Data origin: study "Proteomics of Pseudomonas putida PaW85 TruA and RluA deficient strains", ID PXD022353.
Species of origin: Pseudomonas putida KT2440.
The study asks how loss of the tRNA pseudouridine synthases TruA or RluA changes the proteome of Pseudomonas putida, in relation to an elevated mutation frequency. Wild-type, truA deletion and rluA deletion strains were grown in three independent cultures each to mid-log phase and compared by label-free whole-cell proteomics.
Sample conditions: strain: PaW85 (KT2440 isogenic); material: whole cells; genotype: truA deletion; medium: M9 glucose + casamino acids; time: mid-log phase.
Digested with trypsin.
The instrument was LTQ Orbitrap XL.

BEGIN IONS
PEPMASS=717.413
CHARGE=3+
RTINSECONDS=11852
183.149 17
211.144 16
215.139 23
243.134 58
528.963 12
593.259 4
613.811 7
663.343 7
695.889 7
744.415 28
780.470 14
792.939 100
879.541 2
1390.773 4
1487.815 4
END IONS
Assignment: LELPLPPPGEDIVGQVHVIK
Certainty: 90%
Runners-up: none
Modified residues: none | Matched intensity: 91% | Protein: L,D-TPase catalytic domain-containing protein (PP_2320, Q88KH0) | Protein's organism: Pseudomonas putida | Observed mass: 2149.217 Da | Peptide ends: one end was not made by the enzyme
Peak identities:
y7: 780.47
y8: 879.54
y13: 1390.77
y13^2: 695.89
y14: 1487.82
y14^2: 744.42
y15^2: 792.94
b2: 243.13
a2: 215.14
LP-28 internal: 183.15
LP internal: 211.14
PPPGED internal: 593.26